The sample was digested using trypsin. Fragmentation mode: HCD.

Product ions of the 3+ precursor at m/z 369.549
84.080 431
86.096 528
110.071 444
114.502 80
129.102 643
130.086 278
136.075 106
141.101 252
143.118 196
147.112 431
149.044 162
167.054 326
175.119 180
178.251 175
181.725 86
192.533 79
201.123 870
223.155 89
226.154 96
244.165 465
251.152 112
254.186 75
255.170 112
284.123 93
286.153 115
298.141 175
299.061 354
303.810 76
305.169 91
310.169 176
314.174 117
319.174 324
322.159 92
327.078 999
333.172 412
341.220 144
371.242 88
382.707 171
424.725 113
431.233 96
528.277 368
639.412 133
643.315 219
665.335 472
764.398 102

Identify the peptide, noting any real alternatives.
ERIEHVVPK
Estimated confidence: 0.98

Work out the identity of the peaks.
imm. K-NH3 = 84.08, imm. L/I = 86.10, imm. H = 110.07, y1-H2O = 129.10, y1-NH3 = 130.09, y1 = 147.11, y2-H2O = 226.15, y2 = 244.17, b2 = 286.15, b5++ = 333.17, a3 = 371.24, b6++ = 382.71, b4 = 528.28, b5 = 665.34, b6 = 764.40